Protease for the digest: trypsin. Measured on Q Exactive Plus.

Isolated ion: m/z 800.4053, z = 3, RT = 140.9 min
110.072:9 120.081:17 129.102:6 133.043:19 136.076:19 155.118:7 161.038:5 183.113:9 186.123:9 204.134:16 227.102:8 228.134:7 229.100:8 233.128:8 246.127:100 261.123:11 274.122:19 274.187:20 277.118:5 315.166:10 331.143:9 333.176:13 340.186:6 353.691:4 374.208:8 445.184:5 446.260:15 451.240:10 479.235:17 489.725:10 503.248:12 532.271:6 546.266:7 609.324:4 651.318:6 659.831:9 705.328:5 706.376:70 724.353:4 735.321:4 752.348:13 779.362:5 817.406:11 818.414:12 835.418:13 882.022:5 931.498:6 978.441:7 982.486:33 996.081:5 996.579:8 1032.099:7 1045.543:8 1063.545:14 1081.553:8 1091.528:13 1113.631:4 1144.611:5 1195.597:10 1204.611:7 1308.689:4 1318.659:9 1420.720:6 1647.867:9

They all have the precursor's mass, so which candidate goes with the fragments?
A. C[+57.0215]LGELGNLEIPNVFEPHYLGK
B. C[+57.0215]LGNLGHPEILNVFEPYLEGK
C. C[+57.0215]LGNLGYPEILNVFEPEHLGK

(B)

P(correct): 99%
Fragment annotation: 204.134: y2, 333.176: y3, 446.260: y4, 609.324: y5, 706.376: y6, 353.691: y6++, 835.418: y7, 982.486: y8, 1081.553: y9, 1195.597: y10, 1308.689: y11, 1647.867: y14, 1063.545: y19++, 274.122: b2, 331.143: b3, 445.184: b4, 752.348: b7, 978.441: b9, 489.725: b9++, 1091.528: b10, 546.266: b10++, 1204.611: b11, 1318.659: b12, 659.831: b12++, 129.102: y1-H2O, 186.123: y2-H2O, 315.166: y3-H2O, 817.406: y7-H2O, 532.271: y9-H2O++, 735.321: b7-NH3, 651.318: b12-NH3++, 133.043: a1, 246.127: a2, 724.353: a7, 227.102: internal-PE, 228.134: internal-NL, 233.128: internal-PY-CO, 261.123: internal-PY, 277.118: internal-FE, 340.186: internal-PEI, 374.208: internal-PYL, 503.248: internal-EPYL, 110.072: H immonium, 120.081: F immonium, 136.076: Y immonium